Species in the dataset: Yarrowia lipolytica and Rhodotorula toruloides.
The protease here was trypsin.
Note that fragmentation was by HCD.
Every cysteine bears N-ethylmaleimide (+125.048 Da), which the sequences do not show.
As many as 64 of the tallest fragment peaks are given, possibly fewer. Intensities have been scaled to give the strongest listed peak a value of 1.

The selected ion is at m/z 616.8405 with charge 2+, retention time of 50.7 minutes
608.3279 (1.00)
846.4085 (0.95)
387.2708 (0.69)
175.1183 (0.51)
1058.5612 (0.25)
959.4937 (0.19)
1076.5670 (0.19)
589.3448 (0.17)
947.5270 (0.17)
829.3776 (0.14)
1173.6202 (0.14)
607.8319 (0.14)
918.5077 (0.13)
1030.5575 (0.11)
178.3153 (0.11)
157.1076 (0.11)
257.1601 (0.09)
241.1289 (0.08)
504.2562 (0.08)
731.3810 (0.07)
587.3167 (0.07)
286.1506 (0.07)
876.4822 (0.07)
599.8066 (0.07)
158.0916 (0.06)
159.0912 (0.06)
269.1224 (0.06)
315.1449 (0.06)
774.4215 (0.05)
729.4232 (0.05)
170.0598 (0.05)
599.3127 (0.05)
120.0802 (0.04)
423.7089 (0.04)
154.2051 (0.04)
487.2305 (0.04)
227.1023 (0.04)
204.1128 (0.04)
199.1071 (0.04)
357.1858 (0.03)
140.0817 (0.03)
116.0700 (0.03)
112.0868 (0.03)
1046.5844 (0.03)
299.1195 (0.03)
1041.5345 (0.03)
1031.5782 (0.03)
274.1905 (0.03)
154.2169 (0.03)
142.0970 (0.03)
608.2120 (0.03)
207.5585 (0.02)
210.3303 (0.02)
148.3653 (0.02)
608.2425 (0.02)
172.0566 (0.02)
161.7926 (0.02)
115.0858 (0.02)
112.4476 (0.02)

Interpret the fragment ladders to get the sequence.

The uncharged mass of the precursor at m/z 616.8405 (2+) is 1231.666 Da.

Stepping through the y ions from the C-terminus, beginning from water plus a proton (19.018):
y1 175.1183: +156.1005 = R
y2 274.1905: +99.0722 = V
y3 387.2708: +113.0803 = L/I
y 729.4232: +342.1524 = a gap, left open
y 947.5270: +218.1038 = a mass that would fit A + F
y 1076.5670: +129.0400 = E
Gap between the last y ion and the whole peptide (MH+): 156.11 = R

b-ion ladder, read starting at the N-terminus, from a single proton (1.007):
b2 286.1506: +285.1433 = a mass that would fit E + R, or V + W
b3 357.1858: +71.0352 = A
b4 504.2562: +147.0704 = F
b6 731.3810: +227.1248 = a mass that would fit A + R, or L/I + N, or Q + V
b7 846.4085: +115.0275 = D
b8 959.4937: +113.0852 = L/I
b9 1058.5612: +99.0675 = V
Last b -> MH+ - H2O (whole peptide): 156.10 = R

That gives REAF{227.1248}DLVR; these steps do not settle the rest. Read L as L or I.

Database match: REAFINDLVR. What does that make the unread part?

The gap of 227.1248 is IN, calculated 227.127.
The whole peptide comes to 1231.667 Da, against 1231.666 measured.

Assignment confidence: 99%
Interpreted peaks:
m/z 175.1183: y1
m/z 274.1905: y2
m/z 387.2708: y3
m/z 729.4232: y6
m/z 947.5270: y8
m/z 1076.5670: y9
m/z 286.1506: b2
m/z 357.1858: b3
m/z 504.2562: b4
m/z 731.3810: b6
m/z 846.4085: b7
m/z 423.7089: b7 2+
m/z 959.4937: b8
m/z 1058.5612: b9
m/z 157.1076: y1-H2O
m/z 158.0916: y1-NH3
m/z 257.1601: y2-NH3
m/z 599.3127: y5-NH3
m/z 269.1224: b2-NH3
m/z 487.2305: b4-NH3
m/z 829.3776: b7-NH3
m/z 1041.5345: b9-NH3
m/z 607.8319: precursor-H2O 2+
m/z 608.3279: precursor-NH3 2+
m/z 112.0868: imm R-NH3
m/z 120.0802: imm F